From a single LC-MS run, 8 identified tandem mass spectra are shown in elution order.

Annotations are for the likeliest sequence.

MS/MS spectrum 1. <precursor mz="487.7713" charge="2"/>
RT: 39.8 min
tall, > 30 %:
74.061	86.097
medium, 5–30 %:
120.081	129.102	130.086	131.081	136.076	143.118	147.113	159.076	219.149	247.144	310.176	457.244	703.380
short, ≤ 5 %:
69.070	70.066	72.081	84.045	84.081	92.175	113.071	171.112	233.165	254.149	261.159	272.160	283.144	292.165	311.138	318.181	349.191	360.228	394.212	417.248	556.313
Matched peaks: 147.113: y1 +K, 310.176: y2 +Y, 457.244: y3 +F, 556.313: y4 +V, 703.380: y5 +F, 159.076: b2 +TG, 272.160: b3 +I, 129.102: y1-H2O, 130.086: y1-NH3, 292.165: y2-H2O, 254.149: b3-H2O, 74.061: a1, 131.081: a2, 143.118: internal GI-CO, 171.112: internal GI, 219.149: internal FV-CO, 233.165: internal IF-CO, 247.144: internal FV, 261.159: internal IF, 283.144: internal FY-CO, 311.138: internal FY, 318.181: internal GIF, 360.228: internal IFV, 394.212: internal FVF, 417.248: internal GIFV, 72.081: immonium V, 84.081: immonium K-NH3, 86.097: immonium L/I, 120.081: immonium F, 136.076: immonium Y
Best hit: TGIFVFYK
Conf.: confident, 99%
Competing matches: none
Chemical formula: C50H71N9O11
Error: +0.8 ppm
Protein match: Exported protein (VSAL_II0383, B6ER07)
Species: Aliivibrio salmonicida
Precursor neutral mass: 973.528 Da
Order not fixed by the main ion series: T1-G2

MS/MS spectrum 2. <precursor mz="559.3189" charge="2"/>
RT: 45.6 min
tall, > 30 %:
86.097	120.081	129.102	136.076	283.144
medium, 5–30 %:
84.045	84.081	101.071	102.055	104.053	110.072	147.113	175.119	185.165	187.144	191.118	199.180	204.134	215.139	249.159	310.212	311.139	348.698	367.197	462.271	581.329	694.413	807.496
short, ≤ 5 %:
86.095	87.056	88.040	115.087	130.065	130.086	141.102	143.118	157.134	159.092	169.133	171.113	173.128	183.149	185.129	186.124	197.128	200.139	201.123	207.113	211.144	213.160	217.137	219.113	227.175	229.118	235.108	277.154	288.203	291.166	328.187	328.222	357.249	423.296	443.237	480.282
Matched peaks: 147.113: y1 +K, 204.134: y2 +G, 367.197: y3 +Y, 480.282: y4 +I, 581.329: y5 +T, 291.166: y5++, 694.413: y6 +L, 807.496: y7 +L, 311.139: b2 +FY, 129.102: y1-H2O, 130.086: y1-NH3, 186.124: y2-H2O, 462.271: y4-H2O, 283.144: a2, 187.144: internal LT-CO, 197.128: internal LT-H2O, 199.180: internal LL-CO, 215.139: internal LT, 227.175: internal LL, 249.159: internal YL-CO, 277.154: internal YL, 310.212: internal LLT-H2O, 328.222: internal LLT, 84.081: immonium K-NH3, 86.097: immonium L/I, 120.081: immonium F, 136.076: immonium Y
Best hit: FYLLTIYGK
Conf.: confident, 99%
Competing matches: none
Chemical formula: C57H84N10O13
Error: +1.2 ppm
Protein match: Toxin HigB-2 (VSAL_I1646, B6EME7)
Species: Aliivibrio salmonicida
Precursor neutral mass: 1116.623 Da
Order not fixed by the main ion series: F1-Y2

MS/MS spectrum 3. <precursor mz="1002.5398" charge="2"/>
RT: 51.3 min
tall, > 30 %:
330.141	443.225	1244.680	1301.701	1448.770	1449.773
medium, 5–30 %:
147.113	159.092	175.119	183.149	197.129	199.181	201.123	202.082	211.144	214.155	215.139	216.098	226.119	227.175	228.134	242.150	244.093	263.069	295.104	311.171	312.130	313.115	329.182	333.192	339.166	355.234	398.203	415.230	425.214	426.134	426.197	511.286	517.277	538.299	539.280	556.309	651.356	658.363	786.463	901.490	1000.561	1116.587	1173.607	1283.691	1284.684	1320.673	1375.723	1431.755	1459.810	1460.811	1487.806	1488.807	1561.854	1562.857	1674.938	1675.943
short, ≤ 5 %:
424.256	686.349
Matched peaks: 147.113: y1 +K, 333.192: y2 +W, 517.277: y4 +PS, 786.463: y6 +RL, 901.490: y7 +D, 1000.561: y8 +V, 1244.680: y10 +PF, 1301.701: y11 +G, 651.356: y11++, 1448.770: y12 +F, 1561.854: y13 +L, 1674.938: y14 +L, 202.082: b2 +NS, 330.141: b3 +Q, 443.225: b4 +L, 556.309: b5 +L, 1487.806: b13, 1283.691: y11-H2O, 1284.684: y11-NH3, 1431.755: y12-NH3, 312.130: b3-H2O, 313.115: b3-NH3, 425.214: b4-H2O, 426.197: b4-NH3, 538.299: b5-H2O, 539.280: b5-NH3, 686.349: b6-NH3, 415.230: a4, 1459.810: a13, 183.149: internal LP-CO, 199.181: internal LL-CO, 211.144: internal LP, 214.155: internal QL-CO, 216.098: internal SQ, 227.175: internal LL, 242.150: internal QL, 311.171: internal SQL-H2O, 329.182: internal SQL, 355.234: internal QLL, 159.092: immonium W, 1449.773: y12 isotope, 1460.811: a13 isotope, 1488.807: b13 isotope, 1562.857: y13 isotope, 1675.943: y14 isotope
Best hit: NSQLLFGPFVDRLPSWK
Conf.: confident, 99%
Competing matches: none
Chemical formula: C95H142N24O24
Error: +1.1 ppm
Protein match: Exported protein (VSAL_II0361, B6EQY5)
Species: Aliivibrio salmonicida
Precursor neutral mass: 2003.065 Da
Order not fixed by the main ion series: N1-S2, P8-F9, R12-L13, P14-S15

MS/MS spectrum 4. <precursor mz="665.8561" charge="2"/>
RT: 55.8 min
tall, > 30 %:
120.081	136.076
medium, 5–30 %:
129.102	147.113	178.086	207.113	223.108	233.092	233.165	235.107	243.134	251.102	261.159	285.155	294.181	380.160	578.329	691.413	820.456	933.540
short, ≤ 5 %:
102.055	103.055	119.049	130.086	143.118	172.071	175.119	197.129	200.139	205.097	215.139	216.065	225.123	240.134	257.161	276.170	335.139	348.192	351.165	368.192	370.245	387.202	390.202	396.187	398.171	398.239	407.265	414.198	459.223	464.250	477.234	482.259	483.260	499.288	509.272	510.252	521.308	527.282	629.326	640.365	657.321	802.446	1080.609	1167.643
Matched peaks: 147.113: y1 +K, 294.181: y2 +F, 407.265: y3 +I, 521.308: y4 +N, 578.329: y5 +G, 691.413: y6 +L, 820.456: y7 +E, 933.540: y8 +I, 1080.609: y9 +F, 1167.643: y10 +S, 251.102: b2 +YS, 398.171: b3 +F, 129.102: y1-H2O, 130.086: y1-NH3, 276.170: y2-H2O, 802.446: y7-H2O, 233.092: b2-H2O, 380.160: b3-H2O, 223.108: a2, 172.071: internal GN, 207.113: internal SF-CO, 215.139: internal IE-CO, 225.123: internal IE-H2O, 233.165: internal FI-CO, 235.107: internal SF, 243.134: internal IE, 261.159: internal FI, 285.155: internal LGN, 348.192: internal SFI, 390.202: internal FIE, 398.239: internal LGNI, 414.198: internal ELGN, 477.234: internal SFIE, 102.055: immonium E, 120.081: immonium F, 136.076: immonium Y
Best hit: YSFIELGNIFK
Conf.: confident, 99%
Competing matches: none
Chemical formula: C65H95N13O17
Error: +0.6 ppm
Protein match: Lipoprotein NlpI (nlpI, B6ENE7)
Species: Aliivibrio salmonicida
Precursor neutral mass: 1329.698 Da
Order not fixed by the main ion series: none

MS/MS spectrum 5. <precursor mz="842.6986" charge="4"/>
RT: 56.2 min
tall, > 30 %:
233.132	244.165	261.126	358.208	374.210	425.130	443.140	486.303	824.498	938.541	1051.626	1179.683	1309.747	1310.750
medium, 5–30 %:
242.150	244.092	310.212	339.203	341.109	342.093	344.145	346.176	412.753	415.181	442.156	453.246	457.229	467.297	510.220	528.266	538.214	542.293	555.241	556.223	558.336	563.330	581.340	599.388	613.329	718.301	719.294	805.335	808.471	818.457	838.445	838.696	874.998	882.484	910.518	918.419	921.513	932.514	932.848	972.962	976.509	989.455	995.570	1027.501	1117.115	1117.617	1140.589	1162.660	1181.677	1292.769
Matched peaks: 244.165: y2 +PK, 358.208: y3 +N, 486.303: y4 +K, 599.388: y5 +I, 824.498: y7 +PQ, 412.753: y7++, 938.541: y8 +N, 1051.626: y9 +L, 1179.683: y10 +Q, 1292.769: y11 +L, 818.457: y14++ +DDL, 874.998: y15++ +L, 910.518: y16++ +A, 995.570: y18++ +GI, 1117.115: y20++ +DQ, 932.514: y25+++, 244.092: b2 +QD, 921.513: y8-NH3, 1162.660: y10-NH3, 341.109: b3-H2O, 342.093: b3-NH3, 442.156: b4-H2O, 443.140: b4-NH3, 555.241: b5-H2O, 556.223: b5-NH3, 718.301: b6-H2O, 719.294: b6-NH3, 805.335: b7-H2O, 918.419: b8-H2O, 989.455: b9-H2O, 972.962: b18-H2O++, 838.445: precursor-NH3++++, 242.150: internal LQ, 339.203: internal PQI, 344.145: internal LDD, 415.181: internal ALDD, 453.246: internal QLNP, 457.229: internal LDDL, 467.297: internal PQIK, 581.340: internal PQIKN, 838.696: precursor-NH3++++ isotope, 932.848: y25+++ isotope, 1117.617: y20++ isotope
Best hit: QDDTLYSIAKDQGIALDDLLQLNPQIKNPK
Conf.: confident, 99%
Competing matches: none
Chemical formula: C148H243N39O50
Error: -0.5 ppm
Protein match: Cell wall lytic enzyme (VSAL_I1622, B6EMC4)
Species: Aliivibrio salmonicida
Precursor neutral mass: 3366.765 Da
Order not fixed by the main ion series: Q1-D2, D3-L5, Y6-K10, D11-Q12, G13-I14, D17-L19, P24-Q25, P29-K30

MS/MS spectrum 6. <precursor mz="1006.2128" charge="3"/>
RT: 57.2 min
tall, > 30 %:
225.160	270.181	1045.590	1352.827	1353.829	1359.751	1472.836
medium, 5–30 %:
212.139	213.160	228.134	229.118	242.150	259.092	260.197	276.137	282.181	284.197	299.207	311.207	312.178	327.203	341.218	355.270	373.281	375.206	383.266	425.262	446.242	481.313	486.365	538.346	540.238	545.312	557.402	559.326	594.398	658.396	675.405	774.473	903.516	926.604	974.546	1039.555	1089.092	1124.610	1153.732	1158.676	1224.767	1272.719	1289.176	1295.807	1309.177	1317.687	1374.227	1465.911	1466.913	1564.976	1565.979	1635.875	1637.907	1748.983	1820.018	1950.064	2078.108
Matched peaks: 312.178: y2 +HR, 425.262: y3 +I, 538.346: y4 +L, 675.405: y5 +H, 774.473: y6 +V, 903.516: y7 +E, 974.546: y8 +A, 1045.590: y9 +A, 1158.676: y10 +I, 1272.719: y11 +N, 1359.751: y12 +S, 1472.836: y13 +L, 1748.983: y15 +LY, 1820.018: y16 +A, 2078.108: y18 +EE, 1039.555: y18++, 1089.092: y19++ +V, 1124.610: y20++ +A, 1289.176: y24++, 1317.687: y25++ +G, 1374.227: y26++ +I, 270.181: b3 +VAV, 383.266: b4 +I, 1309.177: y25-NH3++, 355.270: a4, 213.160: internal VI, 228.134: internal NI, 229.118: internal VE, 259.092: internal EE, 284.197: internal AVI, 327.203: internal VIGG, 341.218: internal AVIG
Best hit: VAVIGGGNTAVEEALYLSNIAAEVHLIHR
Conf.: confident, 99%
Competing matches: none
Chemical formula: C134H218N38O41
Error: +0.8 ppm
Protein match: Thioredoxin reductase (trxB, B6ENM9)
Species: Aliivibrio salmonicida
Precursor neutral mass: 3015.617 Da
Order not fixed by the main ion series: V1-V3, G6-T9, L15-Y16, H28-R29

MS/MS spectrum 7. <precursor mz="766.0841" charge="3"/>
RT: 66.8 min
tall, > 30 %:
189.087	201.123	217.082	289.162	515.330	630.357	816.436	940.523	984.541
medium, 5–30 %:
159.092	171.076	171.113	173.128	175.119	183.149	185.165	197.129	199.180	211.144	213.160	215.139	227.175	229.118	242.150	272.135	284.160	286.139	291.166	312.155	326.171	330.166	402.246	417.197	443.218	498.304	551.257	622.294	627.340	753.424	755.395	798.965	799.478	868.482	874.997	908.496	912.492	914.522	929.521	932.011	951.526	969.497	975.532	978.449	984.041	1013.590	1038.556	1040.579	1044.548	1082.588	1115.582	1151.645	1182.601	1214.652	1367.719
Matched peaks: 289.162: y2 +RN, 402.246: y3 +L, 515.330: y4 +L, 630.357: y5 +D, 816.436: y6 +W, 929.521: y7 +L, 1044.548: y8 +D, 1115.582: y9 +A, 1214.652: y10 +V, 798.965: y13++ +RII, 940.523: y16++ +PAD, 984.041: y17++ +S, 1040.579: y18++ +L, 217.082: b2 +SE, 330.166: b3 +L, 417.197: b4 +S, 969.497: b9, 1082.588: b10 +I, 1367.719: b13 +VAD, 272.135: y2-NH3, 498.304: y4-NH3, 912.492: y7-NH3, 932.011: y16-NH3++, 975.532: y17-NH3++, 312.155: b3-H2O, 189.087: a2, 171.113: internal VA, 173.128: internal LS-CO, 185.165: internal IV-CO, 199.180: internal II-CO, 201.123: internal LS, 213.160: internal IV, 227.175: internal II, 229.118: internal DL, 286.139: internal VAD, 159.092: immonium W, 984.541: y17++ isotope
Best hit: SELSPADRIIVADLWDLLRN
Conf.: confident, 99%
Competing matches: none
Chemical formula: C102H166N28O32
Error: +3.6 ppm
Protein match: YfcL protein (VSAL_I2172, B6EII7)
Species: Aliivibrio salmonicida
Precursor neutral mass: 2295.230 Da
Order not fixed by the main ion series: S1-E2, P5-D7, R8-I9, R19-N20

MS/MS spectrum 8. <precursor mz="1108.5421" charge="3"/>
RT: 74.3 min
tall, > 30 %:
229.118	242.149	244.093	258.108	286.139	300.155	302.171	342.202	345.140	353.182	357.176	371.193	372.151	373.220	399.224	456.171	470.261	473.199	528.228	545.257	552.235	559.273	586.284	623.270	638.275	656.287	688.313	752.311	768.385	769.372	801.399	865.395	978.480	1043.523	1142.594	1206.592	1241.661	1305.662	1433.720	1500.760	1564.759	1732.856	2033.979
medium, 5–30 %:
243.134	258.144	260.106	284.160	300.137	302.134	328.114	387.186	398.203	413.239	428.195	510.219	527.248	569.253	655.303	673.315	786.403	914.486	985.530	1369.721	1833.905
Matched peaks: 552.235: y4, 623.270: y5 +A, 752.311: y6 +E, 865.395: y7 +I, 978.480: y8 +L, 1206.592: y10 +VE, 1305.662: y11 +V, 1433.720: y12 +Q, 1564.759: y13 +M, 243.134: b2 +(+42.01)-SI, 258.144: y2-H2O, 387.186: y3-H2O, 559.273: y5-CH4SO, 688.313: y6-CH4SO, 801.399: y7-CH4SO, 914.486: y8-CH4SO, 1043.523: y9-CH4SO, 545.257: y9-H2O++, 1142.594: y10-CH4SO, 1241.661: y11-CH4SO, 1369.721: y12-CH4SO, 1500.760: y13-CH4SO, 1732.856: y15-H2O, 1833.905: y16-CH4SO, 2033.979: y18-CH4SO, 569.253: b5-H2O, 242.149: internal AVA, 286.139: internal DAV, 300.155: internal LDA, 342.202: internal ILD, 345.140: internal TNE, 353.182: internal EQI-H2O, 357.176: internal DAVA, 371.193: internal EQI, 372.151: internal NEQ, 399.224: internal LDAV, 413.239: internal ILDA, 470.261: internal QILD, 473.199: internal TNEQ
Best hit: (+42.01)-SITNEQILDAVAEM(+15.99)SVMQVVELIEAM(+15.99)EEK
Conf.: probable, 85%
Competing matches: none
Chemical formula: C140H235N33O53S3
Error: +5.2 ppm
Protein match: Large ribosomal subunit protein bL12 (rplL, B6ENR4)
Species: Aliivibrio salmonicida
Precursor neutral mass: 3322.604 Da
Order not fixed by the main ion series: S1-I2, T3-V16, V20-E21, M26-K29

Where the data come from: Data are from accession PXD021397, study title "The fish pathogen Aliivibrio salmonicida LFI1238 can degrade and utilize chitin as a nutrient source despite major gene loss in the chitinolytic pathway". Source species: Aliivibrio salmonicida LFI1238. Sample details: strain: LFI1238; medium: minimal medium with 1% beta-chitin as sole carbon source; time: mid-exponential phase. Proteolytic enzyme: trypsin. The instrument in this experiment was Q Exactive; ions were fragmented by HCD.